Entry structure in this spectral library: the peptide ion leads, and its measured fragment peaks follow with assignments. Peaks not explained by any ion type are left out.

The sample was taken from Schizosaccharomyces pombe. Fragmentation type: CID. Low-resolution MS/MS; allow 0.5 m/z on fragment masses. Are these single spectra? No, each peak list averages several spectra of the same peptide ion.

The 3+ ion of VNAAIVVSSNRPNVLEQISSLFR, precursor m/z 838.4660
MZ: 322.20; h: 8; id: y2
MZ: 452.40; h: 6; id: b5-17
MZ: 469.20; h: 8; id: b5
MZ: 522.40; h: 22; id: y4
MZ: 523.30; h: 7; id: y4 13C
MZ: 551.40; h: 8; id: b6-17
MZ: 568.30; h: 10; id: b6
MZ: 609.40; h: 33; id: y5
MZ: 610.50; h: 8; id: y5 13C
MZ: 650.30; h: 7; id: b7-17
MZ: 667.40; h: 9; id: b7
MZ: 702.00; h: 22; id: y12^2
MZ: 711.60; h: 14; id: b14^2
MZ: 722.50; h: 9; id: y6
MZ: 736.50; h: 8; id: b8-18
MZ: 754.50; h: 6; id: b8
MZ: 768.20; h: 15; id: b15^2
MZ: 780.10; h: 14; id: y13^2
MZ: 871.50; h: 8; id: y15-18^2
MZ: 880.70; h: 59; id: y15^2
MZ: 896.70; h: 12; id: b17^2
MZ: 924.20; h: 72; id: y16^2
MZ: 953.20; h: 40; id: b18^2
MZ: 973.80; h: 75; id: y17^2
MZ: 979.40; h: 17; id: y8
MZ: 980.50; h: 8; id: y8 13C
MZ: 996.80; h: 24; id: b19^2
MZ: 1014.20; h: 11; id: y18-18^2
MZ: 1023.30; h: 100; id: y18^2
MZ: 1040.00; h: 10; id: b20^2
MZ: 1079.90; h: 39; id: y19^2
MZ: 1092.60; h: 12; id: y9
MZ: 1096.80; h: 20; id: b21^2
MZ: 1111.60; h: 13; id: b11
MZ: 1112.60; h: 7; id: b11 13C
MZ: 1115.30; h: 23; id: y20^2
MZ: 1150.90; h: 23; id: y21^2
MZ: 1161.40; h: 10; id: b22-18^2
MZ: 1170.40; h: 24; id: b22^2
MZ: 1402.80; h: 8; id: y12
Chance of being right: 99%